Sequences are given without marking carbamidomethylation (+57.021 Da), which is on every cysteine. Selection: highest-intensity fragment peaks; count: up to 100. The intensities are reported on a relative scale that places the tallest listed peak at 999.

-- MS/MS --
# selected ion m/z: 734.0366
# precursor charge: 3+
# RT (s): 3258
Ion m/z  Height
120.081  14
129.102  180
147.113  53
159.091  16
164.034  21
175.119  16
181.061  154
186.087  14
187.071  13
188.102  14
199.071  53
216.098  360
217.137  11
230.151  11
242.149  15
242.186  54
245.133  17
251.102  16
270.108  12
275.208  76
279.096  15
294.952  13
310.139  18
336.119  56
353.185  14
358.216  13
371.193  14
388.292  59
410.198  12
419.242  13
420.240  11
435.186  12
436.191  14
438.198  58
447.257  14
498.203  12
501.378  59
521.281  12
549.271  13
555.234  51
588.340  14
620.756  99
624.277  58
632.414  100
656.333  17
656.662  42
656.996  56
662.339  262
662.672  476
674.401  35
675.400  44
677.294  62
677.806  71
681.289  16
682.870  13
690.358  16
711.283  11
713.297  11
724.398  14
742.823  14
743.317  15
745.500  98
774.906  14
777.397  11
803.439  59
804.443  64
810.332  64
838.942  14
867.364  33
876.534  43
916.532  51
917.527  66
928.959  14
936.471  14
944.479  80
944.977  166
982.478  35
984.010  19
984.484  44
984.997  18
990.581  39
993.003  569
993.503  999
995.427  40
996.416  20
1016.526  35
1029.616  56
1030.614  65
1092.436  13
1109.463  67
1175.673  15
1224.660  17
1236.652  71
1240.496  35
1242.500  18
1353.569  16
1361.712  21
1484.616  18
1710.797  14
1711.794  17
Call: SQPPDGAWGEGQNMLMILKK
Est. probability: 99%
Runners-up: n/a
Formula: C96H154N26O29S2
Monoisotopic mass: 2199.0816 Da
Cleavages seen: 13 of 19
From protein: Amyloid-beta A4 precursor protein-binding family B member 3 (APBB3, O95704)
Protein positions: 157-176
Measured neutral mass: 2199.088 Da
Fragment annotation:
y18(2+)+i 993.503
y18(2+) 993.003
y18(3+)+i 662.672
b2 216.098
y18(3+) 662.339
y1-H2O 129.102
y17(2+)+i 944.977
y5 632.414
y6 745.500
y17(2+) 944.479
y2 275.208
y4 501.378
y3 388.292
int(QPPD) 438.198
int(PPDGAW) 624.277
y1 147.113
b2-NH3 199.071
y18-NH3(2+) 984.484
y7 876.534
y8 990.581
y12 1361.712
y18-H2O(2+) 984.010
int(PPD) 310.139
immonium W 159.091
y10 1175.673
y10(2+) 588.340
a2 188.102
int(LMI) 358.216
b4 410.198
int(PDG) 270.108

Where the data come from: The sample under study is from Homo sapiens. Protease used: trypsin. Frag. method: HCD.